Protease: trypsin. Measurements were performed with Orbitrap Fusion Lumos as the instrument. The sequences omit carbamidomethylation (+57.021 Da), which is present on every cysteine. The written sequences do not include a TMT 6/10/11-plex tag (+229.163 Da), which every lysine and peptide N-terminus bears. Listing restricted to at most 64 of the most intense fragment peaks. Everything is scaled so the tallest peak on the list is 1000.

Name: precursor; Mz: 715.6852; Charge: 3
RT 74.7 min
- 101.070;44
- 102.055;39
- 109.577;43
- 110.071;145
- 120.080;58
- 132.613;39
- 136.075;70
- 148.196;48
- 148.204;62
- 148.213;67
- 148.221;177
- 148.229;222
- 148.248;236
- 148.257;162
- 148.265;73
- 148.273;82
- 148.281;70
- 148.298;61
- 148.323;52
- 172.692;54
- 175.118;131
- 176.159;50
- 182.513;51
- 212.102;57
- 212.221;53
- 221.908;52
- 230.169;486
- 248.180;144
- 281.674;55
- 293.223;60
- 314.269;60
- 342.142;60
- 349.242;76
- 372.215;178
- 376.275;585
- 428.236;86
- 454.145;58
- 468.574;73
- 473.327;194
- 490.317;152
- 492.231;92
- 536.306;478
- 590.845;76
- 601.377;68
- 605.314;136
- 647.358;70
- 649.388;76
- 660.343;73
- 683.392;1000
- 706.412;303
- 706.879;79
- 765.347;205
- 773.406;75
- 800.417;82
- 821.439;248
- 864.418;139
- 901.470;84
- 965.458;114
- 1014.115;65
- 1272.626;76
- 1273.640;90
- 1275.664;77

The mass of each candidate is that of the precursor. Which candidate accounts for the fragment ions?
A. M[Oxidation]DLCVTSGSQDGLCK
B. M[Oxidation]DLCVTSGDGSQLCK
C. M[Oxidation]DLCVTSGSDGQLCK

Answer: A (M[Oxidation]DLCVTSGSQDGLCK).

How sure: secure
Peak assignments: 376.275 -> y(1) | 230.169 -> cleaved tag | 536.306 -> y(2) | 706.412 -> y(4) | 821.439 -> y(5) | 765.347 -> b(4) | 864.418 -> b(5) | 605.314 -> b(3) | 965.458 -> b(6) | 492.231 -> b(2) | 428.236 -> b(2)-CH4SO | 800.417 -> b(5)-CH4SO | 649.388 -> y(3) | 101.070 -> imm(Q)